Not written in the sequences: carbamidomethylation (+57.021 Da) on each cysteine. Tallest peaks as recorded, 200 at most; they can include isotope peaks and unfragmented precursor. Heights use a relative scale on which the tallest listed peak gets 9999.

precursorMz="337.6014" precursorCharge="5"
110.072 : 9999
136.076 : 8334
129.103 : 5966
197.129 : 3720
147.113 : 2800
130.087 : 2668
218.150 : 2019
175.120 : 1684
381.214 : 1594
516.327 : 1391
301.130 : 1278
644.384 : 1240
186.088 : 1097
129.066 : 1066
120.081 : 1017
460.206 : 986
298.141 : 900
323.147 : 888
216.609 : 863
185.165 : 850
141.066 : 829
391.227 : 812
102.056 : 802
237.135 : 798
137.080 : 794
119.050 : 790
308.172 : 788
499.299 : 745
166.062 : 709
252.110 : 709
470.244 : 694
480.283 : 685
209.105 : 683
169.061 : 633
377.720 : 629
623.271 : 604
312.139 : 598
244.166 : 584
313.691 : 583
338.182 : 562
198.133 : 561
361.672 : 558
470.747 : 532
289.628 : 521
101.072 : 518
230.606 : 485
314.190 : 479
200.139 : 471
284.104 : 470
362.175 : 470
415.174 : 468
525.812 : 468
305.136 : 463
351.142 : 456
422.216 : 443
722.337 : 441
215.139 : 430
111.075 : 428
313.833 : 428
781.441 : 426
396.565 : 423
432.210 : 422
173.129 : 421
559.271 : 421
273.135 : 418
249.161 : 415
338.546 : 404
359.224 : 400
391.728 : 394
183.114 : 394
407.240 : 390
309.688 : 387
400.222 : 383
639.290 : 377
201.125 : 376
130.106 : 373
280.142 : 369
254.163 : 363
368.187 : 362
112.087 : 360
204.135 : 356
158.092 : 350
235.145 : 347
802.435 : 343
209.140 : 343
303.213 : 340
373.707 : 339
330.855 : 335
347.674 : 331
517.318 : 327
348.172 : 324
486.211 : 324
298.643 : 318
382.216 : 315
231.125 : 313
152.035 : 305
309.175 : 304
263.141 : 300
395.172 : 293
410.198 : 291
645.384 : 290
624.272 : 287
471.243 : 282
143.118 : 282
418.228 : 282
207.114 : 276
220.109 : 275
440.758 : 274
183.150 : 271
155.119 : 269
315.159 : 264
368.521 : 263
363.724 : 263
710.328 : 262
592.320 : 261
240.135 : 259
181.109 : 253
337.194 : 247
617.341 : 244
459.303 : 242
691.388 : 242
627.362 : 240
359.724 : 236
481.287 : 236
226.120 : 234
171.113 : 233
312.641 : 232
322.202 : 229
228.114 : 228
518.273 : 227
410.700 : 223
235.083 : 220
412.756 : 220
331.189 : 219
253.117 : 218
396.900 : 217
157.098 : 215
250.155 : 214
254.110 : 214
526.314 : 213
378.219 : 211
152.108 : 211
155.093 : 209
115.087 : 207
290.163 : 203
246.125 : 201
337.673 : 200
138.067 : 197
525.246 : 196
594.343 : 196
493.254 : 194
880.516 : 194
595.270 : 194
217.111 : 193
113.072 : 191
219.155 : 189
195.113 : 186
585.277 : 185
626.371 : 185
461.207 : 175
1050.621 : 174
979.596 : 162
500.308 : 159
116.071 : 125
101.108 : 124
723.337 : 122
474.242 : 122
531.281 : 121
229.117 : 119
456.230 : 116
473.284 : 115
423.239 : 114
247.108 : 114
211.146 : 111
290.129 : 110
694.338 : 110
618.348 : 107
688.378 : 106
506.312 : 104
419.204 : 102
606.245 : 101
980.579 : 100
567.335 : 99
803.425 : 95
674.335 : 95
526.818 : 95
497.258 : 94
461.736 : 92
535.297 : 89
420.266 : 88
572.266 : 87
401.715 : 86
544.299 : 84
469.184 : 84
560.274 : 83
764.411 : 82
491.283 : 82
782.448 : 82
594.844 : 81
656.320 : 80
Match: VIGQVHAVVHQGGVKR
Confidence: firm, 99%
Modified residues: none; Molecular formula: C74H126N26O19; Precursor mass error: +0.8 ppm; Matched intensity: 28%; Bond coverage: 11 of 15; Protein's organism: Neurospora crassa; Order not fixed by the main ion series: V1-I2, G3-V5, G13-V14
Fragment matches: imm Q 101.07; imm K 101.11; imm H 110.07; imm H M+1 111.08; imm R-NH3 112.09; y2++ 152.11; y1-NH3 158.09; y1 175.12; a2 185.17; y5-NH3++ 250.16; y2 303.21; int(VHA) 308.17; int(VHA) M+1 309.18; int(HQG) 323.15; b4-NH3 381.21; b4-NH3 M+1 382.22; y7++ 391.23; y7++ M+1 391.73; y11+++ 396.57; y11+++ M+1 396.90; int(VHAV) 407.24; int(GQVH) 422.22; y8++ 440.76; y4 459.30; b5-NH3 480.28; b5-NH3 M+1 481.29; y14+++ 491.28; y5-NH3 499.30; y5 516.33; y10++ 525.81; y10++ M+1 526.31; y10++ M+2 526.82; y11++ 594.34; y11++ M+1 594.84; b6-NH3 617.34; b6-NH3 M+1 618.35; y6-NH3 627.36; y6 644.38; y6 M+1 645.38; b7-NH3 688.38; b14++ 691.39; y7-NH3 764.41; y7 781.44; y7 M+1 782.45; y8 880.52; y9 979.60; y10 1050.62

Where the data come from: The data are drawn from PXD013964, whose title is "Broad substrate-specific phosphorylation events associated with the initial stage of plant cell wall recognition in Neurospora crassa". Source organism: Neurospora crassa. Sample details: strain: FGSC 2489; genotype: wild type; medium: Vogel's salts, pre-grown on 2% sucrose; treatment: D-xylose; dose: 2 mM; time: 2 minute. Digestion was done with trypsin. These spectra were measured on Q Exactive.